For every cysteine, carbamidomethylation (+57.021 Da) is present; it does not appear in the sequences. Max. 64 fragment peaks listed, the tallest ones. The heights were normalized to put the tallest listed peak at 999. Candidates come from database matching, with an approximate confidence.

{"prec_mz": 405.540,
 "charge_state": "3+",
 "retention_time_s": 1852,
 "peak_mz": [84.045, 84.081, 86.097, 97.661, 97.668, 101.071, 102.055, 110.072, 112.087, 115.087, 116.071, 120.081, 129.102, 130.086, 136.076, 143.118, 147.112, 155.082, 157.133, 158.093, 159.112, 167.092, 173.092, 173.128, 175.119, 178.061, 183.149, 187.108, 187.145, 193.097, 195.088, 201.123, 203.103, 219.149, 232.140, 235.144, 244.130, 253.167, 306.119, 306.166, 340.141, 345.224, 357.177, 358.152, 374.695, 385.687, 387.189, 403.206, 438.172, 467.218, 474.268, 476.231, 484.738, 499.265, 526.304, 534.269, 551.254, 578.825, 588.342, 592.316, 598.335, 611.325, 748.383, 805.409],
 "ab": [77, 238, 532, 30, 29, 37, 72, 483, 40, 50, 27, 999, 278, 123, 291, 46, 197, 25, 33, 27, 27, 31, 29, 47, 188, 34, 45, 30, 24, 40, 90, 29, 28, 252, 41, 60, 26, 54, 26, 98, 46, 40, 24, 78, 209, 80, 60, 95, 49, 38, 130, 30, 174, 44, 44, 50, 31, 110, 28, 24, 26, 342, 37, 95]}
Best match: FVYGHHERLG (secure)
Formula: C56H79N17O14
Theoretical neutral mass: 1213.5992 Da
Matched intensity: 63%
Bond coverage: 7 of 9
Neutral mass: 1213.598 Da
Cleavage: one end was not made by the enzyme
Labelled peaks:
  120.08 immonium F
  86.10 immonium L/I
  110.07 immonium H
  611.33 y5
  136.08 immonium Y
  219.15 a2
  374.70 y6++
  484.74 y8++
  474.27 y4
  306.17 y5++
  805.41 y7
  403.21 y7++
  195.09 internal GH
  358.15 internal YGH
  84.05 immonium E-H2O
  102.06 immonium E
  534.27 y9++
  112.09 immonium R-NH3
  345.22 y3
  748.38 y6
  167.09 internal GH-CO

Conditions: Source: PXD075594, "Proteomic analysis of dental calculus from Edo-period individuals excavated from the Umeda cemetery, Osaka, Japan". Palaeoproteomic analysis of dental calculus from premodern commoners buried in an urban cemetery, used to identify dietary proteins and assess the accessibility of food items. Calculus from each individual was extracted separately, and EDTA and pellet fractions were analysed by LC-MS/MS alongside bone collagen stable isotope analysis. Experimental condition: organism: Homo sapiens; material: dental calculus (archaeological). The peptides come from proteins digested with trypsin. Spectra were acquired by HCD fragmentation; the instrument was Q Exactive Plus.